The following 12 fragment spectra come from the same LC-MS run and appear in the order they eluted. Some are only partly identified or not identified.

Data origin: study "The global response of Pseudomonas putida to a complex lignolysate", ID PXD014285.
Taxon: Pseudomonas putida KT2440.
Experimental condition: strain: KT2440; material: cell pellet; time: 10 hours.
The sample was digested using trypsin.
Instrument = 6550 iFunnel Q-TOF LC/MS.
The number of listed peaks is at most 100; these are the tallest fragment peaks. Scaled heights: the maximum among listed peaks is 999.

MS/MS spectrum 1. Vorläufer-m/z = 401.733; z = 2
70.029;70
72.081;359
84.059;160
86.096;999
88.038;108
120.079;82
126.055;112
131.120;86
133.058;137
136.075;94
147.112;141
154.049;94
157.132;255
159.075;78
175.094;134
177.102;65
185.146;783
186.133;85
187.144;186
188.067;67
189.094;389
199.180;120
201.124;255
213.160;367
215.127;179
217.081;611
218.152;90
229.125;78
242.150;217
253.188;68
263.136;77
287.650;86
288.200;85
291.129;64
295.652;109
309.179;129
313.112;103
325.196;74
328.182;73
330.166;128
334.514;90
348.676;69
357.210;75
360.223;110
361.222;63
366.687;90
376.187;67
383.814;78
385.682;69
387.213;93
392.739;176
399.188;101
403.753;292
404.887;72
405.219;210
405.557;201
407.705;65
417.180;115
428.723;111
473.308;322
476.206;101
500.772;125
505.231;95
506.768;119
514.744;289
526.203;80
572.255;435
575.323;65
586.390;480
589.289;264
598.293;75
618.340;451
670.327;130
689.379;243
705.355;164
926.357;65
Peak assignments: 147.112 [y(1) +K], 360.223 [y(3) +VN], 473.308 [y(4) +L], 586.390 [y(5) +I], 217.081 [b(2) +SE], 330.166 [b(3) +I], 72.081 [imm(V)], 86.096 [imm(L/I)]
Peptide: SEILVNK (45%) / SELLVNK (45%)

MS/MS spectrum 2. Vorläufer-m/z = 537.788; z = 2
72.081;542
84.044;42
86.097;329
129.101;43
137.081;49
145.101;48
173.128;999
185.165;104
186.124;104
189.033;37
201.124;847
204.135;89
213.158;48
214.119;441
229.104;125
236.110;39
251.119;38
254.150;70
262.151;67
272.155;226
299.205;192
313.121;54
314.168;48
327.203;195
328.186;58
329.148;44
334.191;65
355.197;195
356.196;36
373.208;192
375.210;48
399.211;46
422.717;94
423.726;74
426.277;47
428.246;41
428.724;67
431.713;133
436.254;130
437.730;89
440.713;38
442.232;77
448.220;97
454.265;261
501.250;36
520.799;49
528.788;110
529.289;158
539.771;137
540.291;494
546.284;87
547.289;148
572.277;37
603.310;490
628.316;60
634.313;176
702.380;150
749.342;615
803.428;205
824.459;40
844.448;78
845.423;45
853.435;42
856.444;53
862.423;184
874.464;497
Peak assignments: 204.135 [y(2) +GK], 546.284 [y(6)], 603.310 [y(7) +G], 702.380 [y(8) +V], 803.428 [y(9) +T], 874.464 [y(10) +A], 437.730 [y(10)++], 201.124 [b(2) +SI], 373.208 [b(4) +AT], 129.101 [y(1)-H2O], 186.124 [y(2)-H2O], 856.444 [y(10)-H2O], 428.724 [y(10)-H2O++], 254.150 [b(3)-H2O], 355.197 [b(4)-H2O], 454.265 [b(5)-H2O], 853.435 [b(10)-H2O], 173.128 [a(2)], 528.788 [parent-H2O++], 214.119 [int VGG], 72.081 [imm(V)], 86.097 [imm(L/I)]
Peptide: SIATVGGADVGK (99%)
Chemical formula: C45H79N13O17
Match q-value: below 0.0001
Protein's organism: Pseudomonas putida

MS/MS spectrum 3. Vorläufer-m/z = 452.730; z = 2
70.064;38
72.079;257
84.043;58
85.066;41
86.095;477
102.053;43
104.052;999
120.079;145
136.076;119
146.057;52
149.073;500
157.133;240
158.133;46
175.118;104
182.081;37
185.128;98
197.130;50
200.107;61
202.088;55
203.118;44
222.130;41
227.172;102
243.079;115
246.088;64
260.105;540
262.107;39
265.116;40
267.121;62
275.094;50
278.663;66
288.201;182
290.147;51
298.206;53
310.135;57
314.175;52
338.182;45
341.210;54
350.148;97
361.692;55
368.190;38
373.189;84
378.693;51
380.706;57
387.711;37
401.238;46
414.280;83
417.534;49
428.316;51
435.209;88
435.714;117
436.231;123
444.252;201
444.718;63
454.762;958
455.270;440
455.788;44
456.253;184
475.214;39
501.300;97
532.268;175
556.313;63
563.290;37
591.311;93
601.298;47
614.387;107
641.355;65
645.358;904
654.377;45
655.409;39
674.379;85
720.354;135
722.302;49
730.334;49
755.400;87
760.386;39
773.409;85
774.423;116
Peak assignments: 175.118 [y(1) +R], 288.201 [y(2) +I], 532.268 [y(4) +DE], 645.358 [y(5) +L], 773.409 [y(6) +Q], 260.105 [b(2) +MQ], 373.189 [b(3) +L], 730.334 [b(6) +DEI], 314.175 [y(5)-H2O++], 755.400 [y(6)-H2O], 378.693 [y(6)-NH3++], 243.079 [b(2)-NH3], 84.043 [imm(E-H2O)], 86.095 [imm(L/I)], 102.053 [imm(E)], 104.052 [imm(M)]
Peptide: MQLDEIR (95%)
Chemical formula: C37H65N11O13S
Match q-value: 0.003
Protein's organism: Pseudomonas putida

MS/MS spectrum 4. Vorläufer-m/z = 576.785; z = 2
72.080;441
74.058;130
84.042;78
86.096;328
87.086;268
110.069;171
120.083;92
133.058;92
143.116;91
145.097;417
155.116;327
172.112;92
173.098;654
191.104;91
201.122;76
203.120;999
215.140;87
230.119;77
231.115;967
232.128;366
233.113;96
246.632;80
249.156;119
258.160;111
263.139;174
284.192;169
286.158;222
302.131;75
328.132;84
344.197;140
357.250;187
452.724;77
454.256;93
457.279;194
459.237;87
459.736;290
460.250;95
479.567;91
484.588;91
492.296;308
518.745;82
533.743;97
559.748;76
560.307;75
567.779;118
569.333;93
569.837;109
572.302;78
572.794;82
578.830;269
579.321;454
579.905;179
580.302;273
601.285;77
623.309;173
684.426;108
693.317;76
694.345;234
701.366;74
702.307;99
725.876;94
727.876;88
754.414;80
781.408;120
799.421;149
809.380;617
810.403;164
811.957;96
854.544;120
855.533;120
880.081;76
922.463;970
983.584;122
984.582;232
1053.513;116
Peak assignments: 460.250 [y(4)], 623.309 [y(5) +Y], 694.345 [y(6) +A], 809.380 [y(7) +D], 922.463 [y(8) +L], 1053.513 [y(9) +M], 231.115 [b(2) +VM], 344.197 [b(3) +L], 693.317 [b(6) +DAY], 452.724 [y(8)-H2O++], 518.745 [y(9)-NH3++], 203.120 [a(2)], 567.779 [parent-H2O++], 72.080 [imm(V)], 86.096 [imm(L/I)]
Peptide: VMLDAYLDGR (99%)
Chemical formula: C50H81N13O16S
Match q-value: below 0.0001
Protein's organism: Pseudomonas putida

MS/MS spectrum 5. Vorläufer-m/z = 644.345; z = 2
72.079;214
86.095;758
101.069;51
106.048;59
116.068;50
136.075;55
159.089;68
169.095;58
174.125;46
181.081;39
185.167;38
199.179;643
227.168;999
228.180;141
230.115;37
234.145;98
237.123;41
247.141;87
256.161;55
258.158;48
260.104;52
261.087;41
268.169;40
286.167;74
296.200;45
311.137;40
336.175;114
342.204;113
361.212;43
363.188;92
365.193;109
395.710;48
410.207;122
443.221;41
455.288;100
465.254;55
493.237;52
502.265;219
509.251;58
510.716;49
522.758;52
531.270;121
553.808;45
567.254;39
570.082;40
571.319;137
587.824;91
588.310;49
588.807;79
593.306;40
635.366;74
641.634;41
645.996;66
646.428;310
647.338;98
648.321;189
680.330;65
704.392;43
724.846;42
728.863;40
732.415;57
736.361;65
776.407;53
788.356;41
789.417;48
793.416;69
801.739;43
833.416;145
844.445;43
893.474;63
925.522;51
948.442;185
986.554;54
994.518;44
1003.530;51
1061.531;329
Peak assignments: 234.145 [y(2) +SK], 363.188 [y(3) +E], 776.407 [y(6) +QWV], 833.416 [y(7) +G], 948.442 [y(8) +D], 1061.531 [y(9) +I], 531.270 [y(9)++], 455.288 [b(4)], 925.522 [b(8)], 522.758 [y(9)-NH3++], 199.179 [a(2)], 342.204 [int LID], 72.079 [imm(V)], 86.095 [imm(L/I)], 159.089 [imm(W)]
Peptide: LLIDGQWVESK (99%)
Chemical formula: C59H94N14O18
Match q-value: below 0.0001
Protein's organism: Pseudomonas putida

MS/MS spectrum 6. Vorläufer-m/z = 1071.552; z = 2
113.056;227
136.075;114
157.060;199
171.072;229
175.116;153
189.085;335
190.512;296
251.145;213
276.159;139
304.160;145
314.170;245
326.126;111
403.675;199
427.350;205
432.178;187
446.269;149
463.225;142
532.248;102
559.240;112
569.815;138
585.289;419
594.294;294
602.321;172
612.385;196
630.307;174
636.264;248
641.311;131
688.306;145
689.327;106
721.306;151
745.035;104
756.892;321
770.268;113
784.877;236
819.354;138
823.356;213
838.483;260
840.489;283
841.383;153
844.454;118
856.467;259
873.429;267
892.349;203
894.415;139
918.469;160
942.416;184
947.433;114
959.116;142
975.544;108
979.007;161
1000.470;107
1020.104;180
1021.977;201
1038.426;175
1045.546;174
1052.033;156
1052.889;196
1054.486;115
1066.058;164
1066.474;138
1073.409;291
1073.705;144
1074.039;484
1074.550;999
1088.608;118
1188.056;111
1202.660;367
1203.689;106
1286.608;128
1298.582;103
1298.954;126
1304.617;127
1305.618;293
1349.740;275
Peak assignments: 175.116 [y(1) +R], 612.385 [y(6)], 838.483 [y(8) +PE], 975.544 [y(9) +H], 1088.608 [y(10) +L], 1202.660 [y(12) +GG], 1349.740 [y(13) +F], 756.892 [y(14)++ +Y], 189.085 [b(2) +ST], 432.178 [b(5) +GAD], 630.307 [b(7) +VV], 1054.486 [b(11)], 1304.617 [b(13) +LH], 1286.608 [b(13)-H2O], 314.170 [int DVV], 136.075 [imm(Y)]
Peptide: STGADVVYFGGLHPEAGPLVR (90%)
Chemical formula: C97H148N26O29
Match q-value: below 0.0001
Protein's organism: Pseudomonas putida

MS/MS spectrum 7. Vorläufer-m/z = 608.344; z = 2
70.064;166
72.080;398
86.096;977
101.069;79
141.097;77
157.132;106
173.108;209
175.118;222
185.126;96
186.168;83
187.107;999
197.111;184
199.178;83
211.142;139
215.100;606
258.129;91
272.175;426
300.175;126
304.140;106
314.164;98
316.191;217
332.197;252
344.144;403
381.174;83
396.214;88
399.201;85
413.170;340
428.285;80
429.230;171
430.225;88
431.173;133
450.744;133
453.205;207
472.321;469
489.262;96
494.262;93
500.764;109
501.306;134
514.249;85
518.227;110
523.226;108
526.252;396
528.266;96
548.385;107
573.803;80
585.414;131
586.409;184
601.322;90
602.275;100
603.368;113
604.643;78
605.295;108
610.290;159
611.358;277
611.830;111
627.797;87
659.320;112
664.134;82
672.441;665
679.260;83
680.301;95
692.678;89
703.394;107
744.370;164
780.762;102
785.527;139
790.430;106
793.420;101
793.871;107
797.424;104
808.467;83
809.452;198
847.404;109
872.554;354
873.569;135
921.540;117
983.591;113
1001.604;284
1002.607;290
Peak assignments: 175.118 [y(1) +R], 472.321 [y(4) +AIL], 585.414 [y(5) +L], 672.441 [y(6) +S], 785.527 [y(7) +L], 872.554 [y(8) +S], 1001.604 [y(9) +E], 501.306 [y(9)++], 215.100 [b(2) +DV], 344.144 [b(3) +E], 431.173 [b(4) +S], 744.370 [b(7) +LSL], 983.591 [y(9)-H2O], 413.170 [b(4)-H2O], 526.252 [b(5)-H2O], 187.107 [a(2)], 157.132 [int LA-CO], 185.126 [int LA], 429.230 [int VESL], 72.080 [imm(V)], 86.096 [imm(L/I)], 1002.607 [y(9) M+1]
Peptide: DVESLSLAILR (99%)
Chemical formula: C53H94N14O18
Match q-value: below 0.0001
Protein's organism: Pseudomonas putida

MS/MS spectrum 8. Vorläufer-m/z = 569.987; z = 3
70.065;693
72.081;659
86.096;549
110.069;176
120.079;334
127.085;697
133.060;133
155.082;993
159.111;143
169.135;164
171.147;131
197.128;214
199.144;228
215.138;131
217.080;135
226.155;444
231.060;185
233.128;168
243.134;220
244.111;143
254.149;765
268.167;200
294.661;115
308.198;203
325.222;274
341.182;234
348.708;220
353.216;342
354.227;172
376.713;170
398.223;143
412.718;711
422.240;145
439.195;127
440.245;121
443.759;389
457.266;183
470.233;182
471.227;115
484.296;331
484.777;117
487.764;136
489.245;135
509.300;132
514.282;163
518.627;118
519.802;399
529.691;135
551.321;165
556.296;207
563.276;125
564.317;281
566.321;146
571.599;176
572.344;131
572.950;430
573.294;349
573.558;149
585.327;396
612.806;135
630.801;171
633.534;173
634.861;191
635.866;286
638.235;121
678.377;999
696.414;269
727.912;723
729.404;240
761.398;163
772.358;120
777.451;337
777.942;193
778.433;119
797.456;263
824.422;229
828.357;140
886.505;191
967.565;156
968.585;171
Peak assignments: 696.414 [y(6)], 348.708 [y(6)++], 797.456 [y(7) +T], 967.565 [y(9) +GI], 484.296 [y(9)++], 519.802 [y(10)++ +A], 585.327 [y(11)++ +M], 634.861 [y(12)++ +V], 678.377 [y(13)++ +S], 727.912 [y(14)++ +V], 777.451 [y(15)++ +V], 155.082 [b(2) +GP], 254.149 [b(3) +V], 353.216 [b(4) +V], 440.245 [b(5) +S], 422.240 [b(5)-H2O], 127.085 [a(2)], 226.155 [a(3)], 325.222 [a(4)], 564.317 [parent-NH3+++], 169.135 [int PV-CO], 171.147 [int VV-CO], 197.128 [int PV], 199.144 [int VV], 215.138 [int IT], 70.065 [imm(P)], 72.081 [imm(V)], 86.096 [imm(L/I)], 110.069 [imm(H)]
Peptide: GPVVSVMAGITHATLVR (99%)
Chemical formula: C75H130N22O21S
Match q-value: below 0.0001
Protein's organism: Pseudomonas putida

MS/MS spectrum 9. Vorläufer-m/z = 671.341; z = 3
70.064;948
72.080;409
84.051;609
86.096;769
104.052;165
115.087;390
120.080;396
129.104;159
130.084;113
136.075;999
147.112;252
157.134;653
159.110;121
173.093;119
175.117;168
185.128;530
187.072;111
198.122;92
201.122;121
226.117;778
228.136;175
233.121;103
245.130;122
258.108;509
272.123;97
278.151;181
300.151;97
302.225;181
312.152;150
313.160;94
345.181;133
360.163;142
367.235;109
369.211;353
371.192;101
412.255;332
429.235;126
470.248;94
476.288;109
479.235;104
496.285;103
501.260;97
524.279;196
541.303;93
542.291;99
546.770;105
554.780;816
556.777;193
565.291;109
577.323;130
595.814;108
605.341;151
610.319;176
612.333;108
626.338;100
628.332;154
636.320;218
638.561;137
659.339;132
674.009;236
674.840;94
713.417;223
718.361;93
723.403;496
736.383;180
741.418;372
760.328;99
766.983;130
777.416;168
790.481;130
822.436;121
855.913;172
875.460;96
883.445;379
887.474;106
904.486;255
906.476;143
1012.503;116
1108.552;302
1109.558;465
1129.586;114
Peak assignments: 147.112 [y(1) +K], 278.151 [y(2) +M], 476.288 [y(4) +VV], 605.341 [y(5) +E], 736.383 [y(6) +M], 883.445 [y(7) +F], 1108.552 [y(9) +PQ], 554.780 [y(9)++], 636.320 [y(10)++ +Y], 185.128 [b(2) +AL], 412.255 [b(4) +VQ], 541.303 [b(5) +E], 628.332 [b(6) +S], 741.418 [b(7) +I], 904.486 [b(8) +Y], 1129.586 [b(10) +PQ], 129.104 [y(1)-H2O], 130.084 [y(1)-NH3], 718.361 [y(6)-H2O], 855.913 [y(14)-H2O++], 524.279 [b(5)-NH3], 610.319 [b(6)-H2O], 723.403 [b(7)-H2O], 157.134 [a(2)], 713.417 [a(7)], 198.122 [int PQ-CO], 201.122 [int SI], 226.117 [int PQ], 228.136 [int VQ], 258.108 [int QE], 70.064 [imm(P)], 72.080 [imm(V)], 86.096 [imm(L/I)], 104.052 [imm(M)], 120.080 [imm(F)], 136.075 [imm(Y)]
Peptide: ALVQESIYPQFMEVVMK (99%)
Chemical formula: C92H146N20O26S2
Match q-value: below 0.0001
Protein's organism: Pseudomonas putida

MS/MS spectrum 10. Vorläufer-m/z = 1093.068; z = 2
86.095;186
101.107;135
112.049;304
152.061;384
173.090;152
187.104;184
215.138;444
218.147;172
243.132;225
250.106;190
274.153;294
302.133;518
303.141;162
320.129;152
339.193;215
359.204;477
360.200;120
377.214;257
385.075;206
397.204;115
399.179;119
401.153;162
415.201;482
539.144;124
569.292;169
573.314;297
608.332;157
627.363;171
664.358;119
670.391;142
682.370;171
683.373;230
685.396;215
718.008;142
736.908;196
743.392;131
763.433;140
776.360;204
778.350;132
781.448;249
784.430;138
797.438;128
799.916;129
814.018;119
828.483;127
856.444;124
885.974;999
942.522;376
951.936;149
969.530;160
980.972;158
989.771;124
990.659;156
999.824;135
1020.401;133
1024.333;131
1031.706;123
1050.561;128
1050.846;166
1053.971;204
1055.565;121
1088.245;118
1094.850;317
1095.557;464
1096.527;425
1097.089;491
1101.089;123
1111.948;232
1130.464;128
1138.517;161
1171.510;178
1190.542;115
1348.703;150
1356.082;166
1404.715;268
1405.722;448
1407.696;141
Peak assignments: 359.204 [y(3) +SPR], 685.396 [y(7)], 1055.565 [y(10) +EQL], 1404.715 [y(13) +GEY], 885.974 [y(17)++], 942.522 [y(18)++ +L], 173.090 [b(2) +TA], 302.133 [b(3) +E], 569.292 [b(6) +LPG], 682.370 [b(7) +L], 781.448 [b(8) +V], 743.392 [y(14)-H2O++], 799.916 [y(15)-H2O++], 397.204 [b(4)-H2O], 664.358 [b(7)-H2O], 763.433 [b(8)-H2O], 86.095 [imm(L/I)], 1405.722 [y(13) M+1]
Peptide: TAELPGLVGEYEQLLAAASPR (90%)
Chemical formula: C97H157N25O32
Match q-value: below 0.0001
Protein's organism: Pseudomonas putida

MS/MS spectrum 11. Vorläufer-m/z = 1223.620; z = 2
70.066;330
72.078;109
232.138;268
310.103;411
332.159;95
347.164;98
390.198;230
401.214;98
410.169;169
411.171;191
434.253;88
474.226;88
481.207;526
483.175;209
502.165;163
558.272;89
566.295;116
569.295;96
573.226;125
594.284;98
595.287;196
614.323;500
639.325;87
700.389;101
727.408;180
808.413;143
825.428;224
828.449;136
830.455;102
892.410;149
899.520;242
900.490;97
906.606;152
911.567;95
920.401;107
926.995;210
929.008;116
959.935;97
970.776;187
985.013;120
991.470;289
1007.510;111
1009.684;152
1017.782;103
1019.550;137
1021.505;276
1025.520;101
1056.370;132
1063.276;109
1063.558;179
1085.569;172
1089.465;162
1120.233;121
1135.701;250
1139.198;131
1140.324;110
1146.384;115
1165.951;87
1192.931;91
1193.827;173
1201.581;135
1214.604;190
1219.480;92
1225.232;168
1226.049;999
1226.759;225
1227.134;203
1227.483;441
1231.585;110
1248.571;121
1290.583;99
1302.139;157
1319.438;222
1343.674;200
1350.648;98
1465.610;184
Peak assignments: 232.138 [y(2) +GR], 347.164 [y(3) +D], 614.323 [y(6) +PGL], 727.408 [y(7) +L], 828.449 [y(8) +T], 1343.674 [y(13)], 926.995 [y(18)++], 410.169 [b(3) +DFF], 481.207 [b(4) +A], 594.284 [b(5) +L], 1085.569 [b(10)-H2O], 566.295 [a(5)], 1214.604 [parent-H2O++], 70.066 [imm(P)], 72.078 [imm(V)]
Peptide: DFFALPEAVIEESVATLPGLDGR (90%)
Chemical formula: C111H172N26O36
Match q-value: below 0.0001
Protein's organism: Pseudomonas putida

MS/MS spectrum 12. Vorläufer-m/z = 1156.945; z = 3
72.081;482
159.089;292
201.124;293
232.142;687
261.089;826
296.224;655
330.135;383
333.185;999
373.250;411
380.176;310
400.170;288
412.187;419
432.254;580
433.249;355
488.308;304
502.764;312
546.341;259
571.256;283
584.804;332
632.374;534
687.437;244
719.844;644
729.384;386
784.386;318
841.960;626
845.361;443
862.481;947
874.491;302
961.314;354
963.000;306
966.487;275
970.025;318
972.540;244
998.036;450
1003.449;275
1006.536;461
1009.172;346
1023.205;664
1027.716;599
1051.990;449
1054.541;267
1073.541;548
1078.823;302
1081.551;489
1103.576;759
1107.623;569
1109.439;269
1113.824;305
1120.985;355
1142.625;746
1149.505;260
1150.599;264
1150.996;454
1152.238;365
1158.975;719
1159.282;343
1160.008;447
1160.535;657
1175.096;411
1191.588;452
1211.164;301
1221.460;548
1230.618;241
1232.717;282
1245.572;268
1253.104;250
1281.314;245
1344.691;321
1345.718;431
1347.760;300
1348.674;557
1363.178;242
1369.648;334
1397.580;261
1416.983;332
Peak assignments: 232.142 [y(2) +GR], 333.185 [y(3) +T], 432.254 [y(4) +V], 632.374 [y(6) +SI], 874.491 [y(8) +EI], 1344.691 [y(13)], 729.384 [y(14)++ +L], 261.089 [b(2) +EM], 963.000 [y(19)-H2O++], 1175.096 [b(22)-H2O++], 1150.599 [parent-H2O+++], 72.081 [imm(V)]
Peptide: EMLPVVNKPLIQYGVEEALDAGLNEISIVTGR picked at isotope +1 (55%)